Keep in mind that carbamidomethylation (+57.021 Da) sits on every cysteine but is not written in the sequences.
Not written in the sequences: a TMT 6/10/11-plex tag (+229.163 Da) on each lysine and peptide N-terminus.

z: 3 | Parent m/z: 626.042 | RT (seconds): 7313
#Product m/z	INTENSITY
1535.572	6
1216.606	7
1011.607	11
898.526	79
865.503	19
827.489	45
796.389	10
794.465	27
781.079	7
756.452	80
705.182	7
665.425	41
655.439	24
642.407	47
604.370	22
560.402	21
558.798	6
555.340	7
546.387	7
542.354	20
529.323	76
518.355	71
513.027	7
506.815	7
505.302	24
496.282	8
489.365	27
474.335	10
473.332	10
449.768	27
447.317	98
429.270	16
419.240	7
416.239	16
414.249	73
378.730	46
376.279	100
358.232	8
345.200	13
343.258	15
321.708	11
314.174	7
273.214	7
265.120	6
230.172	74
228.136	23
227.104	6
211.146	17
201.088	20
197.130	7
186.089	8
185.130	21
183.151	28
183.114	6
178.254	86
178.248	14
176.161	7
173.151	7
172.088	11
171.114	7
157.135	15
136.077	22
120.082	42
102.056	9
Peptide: DAIINAALAEFAAK
Conf.: 0.99
Mods: only the fixed ones
Formula: C80[13C]8H144N18[15N]2O24
Explained intensity: 58%
Backbone bonds with an ion: 13 of 13
Protein: Transcriptional regulator, TetR family (Dhaf_3295, B8G2G3)
Organism: Desulfitobacterium hafniense
Residues the ladder does not order: none
Annotated peaks: y_1 = 376.279, y_2 = 447.317, y_3 = 518.355, y_4 = 665.425, y_5 = 794.465, y_6 = 865.503, b_1 = 345.200, b_2 = 416.239, b_3 = 529.323, b_4 = 642.407, b_5 = 756.452, b_6 = 827.489, b_7 = 898.526, b_8 = 1011.607, int AI-CO = 157.135, int AI = 185.130, int NA = 186.089, int AE = 201.088, int IN = 228.136, int LAE = 314.174, immonium E = 102.056, immonium F = 120.082, cleaved tag = 230.172

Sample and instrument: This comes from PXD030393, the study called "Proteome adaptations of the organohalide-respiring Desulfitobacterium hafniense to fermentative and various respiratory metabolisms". Sample origin: Desulfitobacterium hafniense DCB-2. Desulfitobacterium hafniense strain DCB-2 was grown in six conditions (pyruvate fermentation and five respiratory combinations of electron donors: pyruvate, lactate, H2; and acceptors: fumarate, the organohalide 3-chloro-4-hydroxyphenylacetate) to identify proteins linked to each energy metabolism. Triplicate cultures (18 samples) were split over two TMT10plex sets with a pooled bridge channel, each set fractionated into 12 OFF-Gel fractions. Experimental condition: strain: DCB-2; material: cells; extract: OFF-Gel peptide fraction; fraction: 01. The peptides come from proteins digested with trypsin. Acquisition details: instrument Orbitrap Fusion Lumos, fragmentation HCD.